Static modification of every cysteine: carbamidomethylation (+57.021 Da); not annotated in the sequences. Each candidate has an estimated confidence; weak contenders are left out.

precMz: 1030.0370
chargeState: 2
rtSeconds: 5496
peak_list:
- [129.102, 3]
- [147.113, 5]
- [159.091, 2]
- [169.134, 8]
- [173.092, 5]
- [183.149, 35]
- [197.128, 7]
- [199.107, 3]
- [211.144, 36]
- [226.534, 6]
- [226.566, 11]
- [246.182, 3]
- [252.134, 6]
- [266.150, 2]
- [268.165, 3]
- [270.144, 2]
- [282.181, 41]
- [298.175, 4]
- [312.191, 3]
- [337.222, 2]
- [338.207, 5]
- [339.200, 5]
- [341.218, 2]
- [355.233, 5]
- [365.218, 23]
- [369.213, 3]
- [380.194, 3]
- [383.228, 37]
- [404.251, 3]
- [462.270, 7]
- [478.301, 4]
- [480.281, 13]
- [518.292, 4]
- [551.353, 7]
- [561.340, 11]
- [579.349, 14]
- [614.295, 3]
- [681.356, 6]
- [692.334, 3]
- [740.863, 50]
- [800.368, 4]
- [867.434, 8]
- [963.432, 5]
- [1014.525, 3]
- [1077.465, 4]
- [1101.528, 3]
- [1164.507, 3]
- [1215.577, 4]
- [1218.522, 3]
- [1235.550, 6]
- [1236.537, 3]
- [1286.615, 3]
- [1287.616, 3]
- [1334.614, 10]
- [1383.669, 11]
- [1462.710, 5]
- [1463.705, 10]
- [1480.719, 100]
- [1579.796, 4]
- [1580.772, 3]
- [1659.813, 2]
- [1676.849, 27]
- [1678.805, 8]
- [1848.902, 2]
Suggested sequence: PLATPVPPANSFWYNSAVK
How sure: near certain
Mods: none
Chemical formula: C98H143N23O26
Theoretical neutral mass: 2058.0575 Da
Mass error: +1.0 ppm
Cleavages seen: 15 of 18
Observed mass: 2058.059 Da
Peptide ends: one end was not made by the enzyme
Peak assignments: [(1480.719, "y13"), (740.863, "y13(2+)"), (282.181, "b3"), (383.228, "b4"), (211.144, "b2"), (183.149, "a2"), (1676.849, "y15"), (365.218, "b4-H2O"), (579.349, "b6"), (480.281, "b5"), (1383.669, "y12"), (561.340, "b6-H2O"), (1463.705, "y13-NH3"), (867.434, "y7"), (169.134, "internal-PV-CO"), (197.128, "internal-PV"), (551.353, "a6"), (462.270, "b5-H2O"), (252.134, "internal-ATP-H2O"), (681.356, "y6"), (147.113, "y1"), (355.233, "a4"), (1462.710, "y13-H2O"), (173.092, "internal-AT"), (1579.796, "y14"), (298.175, "internal-TPV"), (1215.577, "y10"), (518.292, "y5"), (1101.528, "y9"), (369.213, "internal-ATPV"), (246.182, "y2"), (380.194, "internal-PPAN"), (129.102, "y1-H2O"), (1287.616, "y11 13C"), (199.107, "internal-TP"), (404.251, "y4"), (1286.615, "y11"), (692.334, "y12(2+)"), (614.295, "internal-PPANSF"), (266.150, "internal-PPA"), (270.144, "internal-ATP"), (1659.813, "y15-NH3"), (159.091, "W immonium")]

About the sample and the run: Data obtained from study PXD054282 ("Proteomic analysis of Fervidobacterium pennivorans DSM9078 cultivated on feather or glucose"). Sample origin: Fervidobacterium pennivorans DSM 9078. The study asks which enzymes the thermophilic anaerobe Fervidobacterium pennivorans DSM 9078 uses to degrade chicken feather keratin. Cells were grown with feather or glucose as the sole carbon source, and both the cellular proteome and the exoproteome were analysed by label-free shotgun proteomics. Sample details: strain: DSM 9078; genome: CP003260. The proteins underwent trypsin digestion. Instrument for these spectra: Orbitrap Exploris 480.